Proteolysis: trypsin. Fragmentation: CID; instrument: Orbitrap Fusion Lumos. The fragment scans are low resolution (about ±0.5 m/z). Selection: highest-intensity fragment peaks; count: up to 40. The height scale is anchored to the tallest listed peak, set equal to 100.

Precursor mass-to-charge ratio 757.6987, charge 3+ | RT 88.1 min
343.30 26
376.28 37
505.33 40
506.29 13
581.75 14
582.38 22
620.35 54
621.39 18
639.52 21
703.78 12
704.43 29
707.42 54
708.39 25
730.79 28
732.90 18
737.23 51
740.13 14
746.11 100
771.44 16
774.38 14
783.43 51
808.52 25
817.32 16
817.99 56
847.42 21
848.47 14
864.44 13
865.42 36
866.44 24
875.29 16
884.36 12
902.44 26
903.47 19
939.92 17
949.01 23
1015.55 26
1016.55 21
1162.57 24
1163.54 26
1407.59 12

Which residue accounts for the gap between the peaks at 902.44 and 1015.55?
The gap comes to 113.11. The residue that fits is leucine or isoleucine (L/I), residue mass 113.08.

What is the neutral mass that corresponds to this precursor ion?
2270.074 Da, from (m/z − 1.00728) × 3.

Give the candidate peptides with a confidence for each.
[+229.1629]-IPDSEMLM[+15.9949]DEGTSDEK[+229.1629] (95%)

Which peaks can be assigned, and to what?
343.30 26 b1
376.28 37 y1
505.33 40 y2
506.29 13 y2 M+1
581.75 14 b8(2+)
582.38 22 unknown
620.35 54 y3
621.39 18 y3 M+1
639.52 21 b9(2+)
703.78 12 b10(2+)
704.43 29 unknown
707.42 54 y4
708.39 25 y4 M+1
730.79 28 unknown
732.90 18 unknown
737.23 51 unknown
740.13 14 unknown
746.11 100 unknown
771.44 16 b5
774.38 14 unknown
783.43 51 unknown
808.52 25 y5
817.32 16 b13-H2O(2+)
817.99 56 unknown
847.42 21 y6-H2O
848.47 14 unknown
864.44 13 unknown
865.42 36 y6
866.44 24 y6 M+1
875.29 16 unknown
884.36 12 b14(2+) or b6-H2O
902.44 26 b6
903.47 19 b6 M+1
939.92 17 unknown
949.01 23 unknown
1015.55 26 b7
1016.55 21 unknown
1162.57 24 b8
1163.54 26 unknown
1407.59 12 unknown

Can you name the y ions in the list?
y1, y2, y3, y4, y5 and y6.

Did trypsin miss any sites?
None present.

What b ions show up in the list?
b1, b5, b6, b7, b8, b9 and b10.